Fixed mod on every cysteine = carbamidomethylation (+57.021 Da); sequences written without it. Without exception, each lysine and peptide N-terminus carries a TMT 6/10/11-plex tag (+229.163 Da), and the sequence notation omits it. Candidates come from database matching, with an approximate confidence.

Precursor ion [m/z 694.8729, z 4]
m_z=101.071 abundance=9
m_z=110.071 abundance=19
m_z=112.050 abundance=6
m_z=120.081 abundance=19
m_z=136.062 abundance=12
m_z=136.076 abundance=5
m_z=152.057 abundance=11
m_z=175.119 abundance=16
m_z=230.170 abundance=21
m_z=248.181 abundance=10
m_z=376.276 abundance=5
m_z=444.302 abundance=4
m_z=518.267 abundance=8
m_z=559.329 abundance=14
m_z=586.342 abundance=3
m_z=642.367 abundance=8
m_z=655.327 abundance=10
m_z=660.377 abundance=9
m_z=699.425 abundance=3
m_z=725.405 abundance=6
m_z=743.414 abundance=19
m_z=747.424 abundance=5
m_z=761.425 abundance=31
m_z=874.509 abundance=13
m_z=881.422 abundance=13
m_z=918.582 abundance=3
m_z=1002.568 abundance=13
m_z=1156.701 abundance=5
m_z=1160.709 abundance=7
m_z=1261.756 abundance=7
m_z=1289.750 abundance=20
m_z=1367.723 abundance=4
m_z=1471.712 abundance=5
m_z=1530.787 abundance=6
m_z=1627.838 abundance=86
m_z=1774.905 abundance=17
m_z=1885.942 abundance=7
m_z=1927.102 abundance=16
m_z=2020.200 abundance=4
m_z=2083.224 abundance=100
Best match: TLDTTLQFPYKEPEHSAGQR - 0.99
PTMs: only the fixed ones; Chemical formula: C118[13C]8H196N30[15N]2O38; Theoretical neutral mass: 2775.4597 Da; Explained intensity: 61%; Cleavages seen: 13 of 19; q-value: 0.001; Source protein: Guanine nucleotide exchange factor VAV3 (VAV3, Q9UKW4); Location: 757-776; Species: Homo sapiens; Measured neutral mass: 2775.462 Da
Peak annotations:
m_z=101.071 abundance=9 id=imm. Q
m_z=110.071 abundance=19 id=imm. H
m_z=112.050 abundance=6 id=unknown
m_z=120.081 abundance=19 id=imm. F
m_z=136.062 abundance=12 id=unknown
m_z=136.076 abundance=5 id=imm. Y
m_z=152.057 abundance=11 id=unknown
m_z=175.119 abundance=16 id=y_1
m_z=230.170 abundance=21 id=whole tag
m_z=248.181 abundance=10 id=unknown
m_z=376.276 abundance=5 id=unknown
m_z=444.302 abundance=4 id=b_2
m_z=518.267 abundance=8 id=y_5
m_z=559.329 abundance=14 id=b_3
m_z=586.342 abundance=3 id=unknown
m_z=642.367 abundance=8 id=b_4-H2O
m_z=655.327 abundance=10 id=y_6
m_z=660.377 abundance=9 id=b_4
m_z=699.425 abundance=3 id=unknown
m_z=725.405 abundance=6 id=unknown
m_z=743.414 abundance=19 id=b_5-H2O
m_z=747.424 abundance=5 id=internal-PYKE
m_z=761.425 abundance=31 id=b_5
m_z=874.509 abundance=13 id=b_6
m_z=881.422 abundance=13 id=y_8
m_z=918.582 abundance=3 id=unknown
m_z=1002.568 abundance=13 id=b_7
m_z=1156.701 abundance=5 id=unknown
m_z=1160.709 abundance=7 id=unknown
m_z=1261.756 abundance=7 id=unknown
m_z=1289.750 abundance=20 id=unknown
m_z=1367.723 abundance=4 id=y_10
m_z=1471.712 abundance=5 id=unknown
m_z=1530.787 abundance=6 id=y_11
m_z=1627.838 abundance=86 id=y_12
m_z=1774.905 abundance=17 id=y_13
m_z=1885.942 abundance=7 id=y_14-NH3
m_z=1927.102 abundance=16 id=unknown
m_z=2020.200 abundance=4 id=unknown
m_z=2083.224 abundance=100 id=unknown

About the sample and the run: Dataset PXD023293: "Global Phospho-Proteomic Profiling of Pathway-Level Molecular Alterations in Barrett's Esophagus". The analysed material came from Homo sapiens. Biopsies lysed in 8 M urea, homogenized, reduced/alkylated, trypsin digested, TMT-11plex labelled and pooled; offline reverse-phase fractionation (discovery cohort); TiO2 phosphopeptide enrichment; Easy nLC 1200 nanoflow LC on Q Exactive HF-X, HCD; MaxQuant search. The sample: material: esophageal biopsy; multiplexed: Barrett's esophagus, paired adjacent normal and non-Barrett's control biopsies. The peptides come from proteins digested with trypsin. What were the spectra measured on? Q Exactive HF-X. Processing: isotope clusters collapsed and converted to charge 1; other peaks left as measured.